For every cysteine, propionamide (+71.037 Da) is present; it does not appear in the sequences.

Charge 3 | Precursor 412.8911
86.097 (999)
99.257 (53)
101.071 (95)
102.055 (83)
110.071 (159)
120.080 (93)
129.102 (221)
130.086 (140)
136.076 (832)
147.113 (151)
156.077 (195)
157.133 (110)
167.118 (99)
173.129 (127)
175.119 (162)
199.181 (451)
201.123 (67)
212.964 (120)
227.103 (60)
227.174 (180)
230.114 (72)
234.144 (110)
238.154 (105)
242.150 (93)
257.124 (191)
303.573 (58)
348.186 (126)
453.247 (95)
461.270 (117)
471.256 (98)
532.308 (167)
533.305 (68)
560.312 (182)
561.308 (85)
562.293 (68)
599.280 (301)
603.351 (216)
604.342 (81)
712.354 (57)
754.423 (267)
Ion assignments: y1 +K (147.113), y2 +S (234.144), y3 +N (348.186), y4 +L (461.270), y5 +A (532.308), y6 +A (603.351), y10++ (562.293), b2 +LQ (242.150), b4 +QT (471.256), y1-H2O (129.102), y1-NH3 (130.086), b4-H2O (453.247), internal QT (230.114), internal QQ (257.124), immonium L/I (86.097), immonium Q (101.071), immonium Y (136.076)
Peptide: LQQTYAALNSK (99%)
Modifications: none
Theoretical neutral mass: 1235.6510 Da
Share of listed intensity explained: 55%
Bonds covered: 9 of 10
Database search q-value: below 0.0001
Protein match: Ras GTPase-activating-like protein IQGAP1 (IQGAP1, A0A3Q1MIB0)
Residues: 1506-1516
Measured neutral mass: 1235.651 Da

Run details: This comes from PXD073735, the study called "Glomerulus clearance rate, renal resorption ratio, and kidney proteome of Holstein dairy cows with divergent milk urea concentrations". Sample species: Bos taurus. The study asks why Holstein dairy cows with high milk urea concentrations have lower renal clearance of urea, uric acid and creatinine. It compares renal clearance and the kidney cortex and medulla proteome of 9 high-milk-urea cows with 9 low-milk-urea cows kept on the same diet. Sample conditions: strain: German Holstein; material: kidney cortex and medulla; medium: total mixed ration, 15% crude protein. The digesting enzyme was trypsin. Measurements were performed with Q Exactive HF as the instrument.